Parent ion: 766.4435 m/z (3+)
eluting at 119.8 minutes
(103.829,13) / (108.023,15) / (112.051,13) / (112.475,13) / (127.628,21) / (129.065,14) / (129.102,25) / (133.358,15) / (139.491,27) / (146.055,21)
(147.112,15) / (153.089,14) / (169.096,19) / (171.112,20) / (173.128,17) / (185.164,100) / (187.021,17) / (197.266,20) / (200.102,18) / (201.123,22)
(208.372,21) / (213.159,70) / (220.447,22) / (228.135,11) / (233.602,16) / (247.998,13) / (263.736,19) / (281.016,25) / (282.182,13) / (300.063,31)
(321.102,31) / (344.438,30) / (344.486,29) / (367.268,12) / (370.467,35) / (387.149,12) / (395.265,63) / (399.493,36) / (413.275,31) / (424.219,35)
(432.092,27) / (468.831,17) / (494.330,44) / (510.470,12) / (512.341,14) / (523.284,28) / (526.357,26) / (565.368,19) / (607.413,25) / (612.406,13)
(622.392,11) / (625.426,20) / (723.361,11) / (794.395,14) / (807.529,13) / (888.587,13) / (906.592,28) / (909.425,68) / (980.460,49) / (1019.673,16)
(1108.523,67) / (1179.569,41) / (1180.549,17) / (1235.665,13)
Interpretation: VLSLLVPALLVAGAAN[+0.9840]AAEVYNK - 99%
Mods: deamidation on N16; Chemical formula: C106H177N25O31; Mass error: +1.9 ppm; Intensity explained: 60%; Backbone bonds with an ion: 15 of 22; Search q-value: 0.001; Observed mass: 2296.309 Da
Fragment ions:
(103.829,13) [?] / (108.023,15) [?] / (112.051,13) [?] / (112.475,13) [?] / (127.628,21) [?] / (129.065,14) [int(AG)] / (129.102,25) [y1-H2O] / (133.358,15) [?] / (139.491,27) [?] / (146.055,21) [?]
(147.112,15) [y1] / (153.089,14) [?] / (169.096,19) [int(PA)] / (171.112,20) [int(VA)] / (173.128,17) [int(LS-CO)] / (185.164,100) [a2] / (187.021,17) [?] / (197.266,20) [?] / (200.102,18) [int(AGA)] / (201.123,22) [int(LS)]
(208.372,21) [?] / (213.159,70) [b2] / (220.447,22) [?] / (228.135,11) [int(VAG)] / (233.602,16) [?] / (247.998,13) [?] / (263.736,19) [?] / (281.016,25) [?] / (282.182,13) [b3-H2O] / (300.063,31) [?]
(321.102,31) [?] / (344.438,30) [?] / (344.486,29) [?] / (367.268,12) [?] / (370.467,35) [?] / (387.149,12) [int(N[+0.9840]AAE)] / (395.265,63) [b4-H2O] / (399.493,36) [?] / (413.275,31) [b4] / (424.219,35) [y3]
(432.092,27) [?] / (468.831,17) [?] / (494.330,44) [int(PALLV)] / (510.470,12) [?] / (512.341,14) [?] / (523.284,28) [y4] / (526.357,26) [b5] / (565.368,19) [int(PALLVA)] / (607.413,25) [b6-H2O] / (612.406,13) [?]
(622.392,11) [?] / (625.426,20) [b6] / (723.361,11) [y6] / (794.395,14) [y7] / (807.529,13) [?] / (888.587,13) [b9-H2O] / (906.592,28) [b9] / (909.425,68) [y8] / (980.460,49) [y9] / (1019.673,16) [b10]
(1108.523,67) [y11] / (1179.569,41) [y12] / (1180.549,17) [?] / (1235.665,13) [?]

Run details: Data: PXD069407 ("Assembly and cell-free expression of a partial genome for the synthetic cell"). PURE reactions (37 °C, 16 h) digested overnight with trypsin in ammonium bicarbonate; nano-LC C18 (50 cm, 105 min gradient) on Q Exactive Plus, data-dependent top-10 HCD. Experimental condition: material: cell-free expression reaction (PURE system); time: 16 h at 37 °C; extract: tryptic digest. Digestion enzyme: trypsin.